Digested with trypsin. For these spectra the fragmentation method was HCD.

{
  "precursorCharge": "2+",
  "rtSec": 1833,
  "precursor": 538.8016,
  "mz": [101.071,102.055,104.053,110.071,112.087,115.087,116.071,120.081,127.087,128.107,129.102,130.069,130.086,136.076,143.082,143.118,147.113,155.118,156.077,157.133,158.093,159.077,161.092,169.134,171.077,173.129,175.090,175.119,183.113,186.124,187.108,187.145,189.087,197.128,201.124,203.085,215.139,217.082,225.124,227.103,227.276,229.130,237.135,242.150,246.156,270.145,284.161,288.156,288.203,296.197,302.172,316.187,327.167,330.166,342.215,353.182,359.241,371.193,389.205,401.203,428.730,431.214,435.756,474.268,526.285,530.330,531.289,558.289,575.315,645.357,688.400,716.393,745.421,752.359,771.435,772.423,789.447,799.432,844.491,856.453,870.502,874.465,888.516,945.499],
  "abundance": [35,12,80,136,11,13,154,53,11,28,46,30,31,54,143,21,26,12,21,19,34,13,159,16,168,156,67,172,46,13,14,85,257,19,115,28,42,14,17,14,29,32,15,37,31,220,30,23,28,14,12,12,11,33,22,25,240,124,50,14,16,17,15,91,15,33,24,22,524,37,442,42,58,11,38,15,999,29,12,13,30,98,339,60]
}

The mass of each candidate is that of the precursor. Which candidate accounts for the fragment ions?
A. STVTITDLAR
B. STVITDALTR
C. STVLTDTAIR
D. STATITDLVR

(A)

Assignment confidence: 99%
Fragment ions: Imm-R-17 at 112.087 | y1-17 at 158.093 | a2 at 161.092 | b2-18 at 171.077 | internal TV-28 at 173.129 | y1 at 175.119 | internal TV-18 at 183.113 | internal TI-28 at 187.145 | b2 at 189.087 | internal TI-18 at 197.128 | internal TV at 201.124 | internal TI at 215.139 | internal TD at 217.082 | y2-17 at 229.130 | y2 at 246.156 | b3-18 at 270.145 | internal TVT-18 at 284.161 | b3 at 288.156 | internal TVT at 302.172 | internal TIT at 316.187 | internal ITD at 330.166 | y3-17 at 342.215 | y3 at 359.241 | b4-18 at 371.193 | b4 at 389.205 | internal TDLA at 401.203 | internal TITD at 431.214 | y8-18^2 at 435.756 | y4 at 474.268 | y5-17 at 558.289 | y5 at 575.315 | y6 at 688.400 | y7-18 at 771.435 | y7-17 at 772.423 | y7 at 789.447 | y8-18 at 870.502 | y8 at 888.516